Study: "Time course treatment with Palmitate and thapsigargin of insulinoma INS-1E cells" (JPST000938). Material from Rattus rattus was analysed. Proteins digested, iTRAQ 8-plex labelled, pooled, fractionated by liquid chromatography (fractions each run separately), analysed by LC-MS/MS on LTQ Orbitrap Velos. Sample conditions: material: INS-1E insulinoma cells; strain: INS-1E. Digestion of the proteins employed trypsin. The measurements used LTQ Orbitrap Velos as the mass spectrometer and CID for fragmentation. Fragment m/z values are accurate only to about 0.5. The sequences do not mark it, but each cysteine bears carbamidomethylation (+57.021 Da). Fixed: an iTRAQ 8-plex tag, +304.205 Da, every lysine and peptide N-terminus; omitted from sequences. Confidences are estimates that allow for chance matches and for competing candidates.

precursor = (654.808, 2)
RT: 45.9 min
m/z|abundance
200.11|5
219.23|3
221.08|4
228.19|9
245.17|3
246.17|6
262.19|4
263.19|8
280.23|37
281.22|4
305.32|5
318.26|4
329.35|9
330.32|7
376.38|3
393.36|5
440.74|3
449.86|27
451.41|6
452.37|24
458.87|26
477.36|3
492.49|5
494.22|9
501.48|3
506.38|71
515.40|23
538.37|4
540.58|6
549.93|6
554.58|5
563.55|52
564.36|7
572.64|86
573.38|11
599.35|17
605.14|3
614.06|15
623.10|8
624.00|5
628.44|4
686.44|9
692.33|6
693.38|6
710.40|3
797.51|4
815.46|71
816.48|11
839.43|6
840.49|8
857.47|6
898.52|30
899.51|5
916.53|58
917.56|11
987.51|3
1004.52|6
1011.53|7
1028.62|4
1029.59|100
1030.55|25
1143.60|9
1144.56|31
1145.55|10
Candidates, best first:
1. M(+15.99)M(+15.99)SETLNF	high, 99%
Modifications: oxidation on M1 and oxidation on M2
Theoretical neutral mass: 1307.6044 Da
Cleavages seen: 7 of 7
Protein match: Carboxypeptidase E (Cpe, P15087)
Order not fixed by the main ion series: none
Fragment annotation:
280.23,y2+
393.36,y3+
494.22,y4+
710.40,y6+
857.47,y7+
452.37,b1+
599.35,b2+
686.44,b3+
815.46,b4+
916.53,b5+
1029.59,b6+
1143.60,b7+
262.19,y2-H2O+
263.19,y2-NH3+
477.36,y4-NH3+
692.33,y6-H2O+
839.43,y7-H2O+
840.49,y7-NH3+
797.51,b4-H2O+
898.52,b5-H2O+
1011.53,b6-H2O+
816.48,b4+ 13C
899.51,b5-H2O+ 13C
917.56,b5+ 13C
1030.55,b6+ 13C